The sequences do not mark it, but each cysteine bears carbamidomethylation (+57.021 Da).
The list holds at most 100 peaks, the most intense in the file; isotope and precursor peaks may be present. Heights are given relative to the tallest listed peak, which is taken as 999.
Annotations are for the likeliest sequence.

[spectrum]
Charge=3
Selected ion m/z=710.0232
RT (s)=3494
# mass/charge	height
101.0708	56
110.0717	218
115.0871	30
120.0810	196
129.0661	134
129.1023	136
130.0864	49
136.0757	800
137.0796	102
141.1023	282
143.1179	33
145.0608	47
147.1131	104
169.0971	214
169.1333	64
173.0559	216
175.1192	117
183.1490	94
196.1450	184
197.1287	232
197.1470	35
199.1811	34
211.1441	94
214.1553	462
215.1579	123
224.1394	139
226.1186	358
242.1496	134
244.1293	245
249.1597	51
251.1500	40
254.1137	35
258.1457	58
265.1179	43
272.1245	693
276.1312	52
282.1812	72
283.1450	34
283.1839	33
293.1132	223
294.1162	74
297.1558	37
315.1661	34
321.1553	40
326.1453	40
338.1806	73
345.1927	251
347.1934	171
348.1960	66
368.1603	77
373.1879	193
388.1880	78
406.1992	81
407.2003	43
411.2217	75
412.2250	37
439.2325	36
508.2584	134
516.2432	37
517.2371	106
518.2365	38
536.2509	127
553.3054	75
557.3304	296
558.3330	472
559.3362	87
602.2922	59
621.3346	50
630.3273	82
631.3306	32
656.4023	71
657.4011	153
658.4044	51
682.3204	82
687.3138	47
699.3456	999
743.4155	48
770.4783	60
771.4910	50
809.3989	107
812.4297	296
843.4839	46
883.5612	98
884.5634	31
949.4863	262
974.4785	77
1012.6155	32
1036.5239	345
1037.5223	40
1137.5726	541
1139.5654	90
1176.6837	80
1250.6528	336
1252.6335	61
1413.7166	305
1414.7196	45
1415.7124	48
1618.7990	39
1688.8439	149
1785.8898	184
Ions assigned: y1 = 175.1192, y2 = 338.1806, y4 = 602.2922, y5 = 699.3456, y6 = 812.4297, y7 = 949.4863, y8 = 1036.5239, y9 = 1137.5726, y10 = 1250.6528, y11 = 1413.7166, y14 = 1688.8439, y15 = 1785.8898, b2 = 173.0559, b3 = 272.1245, y2-NH3 = 321.1553, y5-NH3 = 682.3204, b3-H2O = 254.1137, a2 = 145.0608, a3 = 244.1293, AG-CO internal = 101.0708, AG internal = 129.0661, AP-CO internal = 141.1023, AP internal = 169.0971, LP-CO internal = 183.1490, LP internal = 211.1441, PAG internal = 226.1186, HL internal = 251.1500, TY internal = 265.1179, APAG internal = 297.1558, TSH internal = 326.1453, GFY internal = 368.1603, PAGF internal = 373.1879, LTSH internal = 439.2325, PAGFY internal = 536.2509, imm H = 110.0717, imm F = 120.0810, imm Y = 136.0757, imm Y iso1 = 137.0796, y8 iso1 = 1037.5223, y11 iso1 = 1414.7196, y11 iso2 = 1415.7124
Proposed sequence: DGVAPAGFYLTSHLPTYYR (prob. 0.99)
Modifications: none
Mass error: +2.5 ppm
Share of listed intensity explained: 59%
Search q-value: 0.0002
From protein: Arginine dihydrolase ArgZ/ArgE-like C-terminal second subdomain domain-containing protein (TPE_0504, S5ZSD7)
Residues: 32-50
Order taken from the database: D1-G2, A6-F8, T16-Y17

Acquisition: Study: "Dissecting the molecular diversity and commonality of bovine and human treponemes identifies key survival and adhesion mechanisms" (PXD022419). Recorded for this sample: organism: Treponema pedis; material: cell pellet. Cleavage enzyme: trypsin. Analysis was carried out on Q Exactive.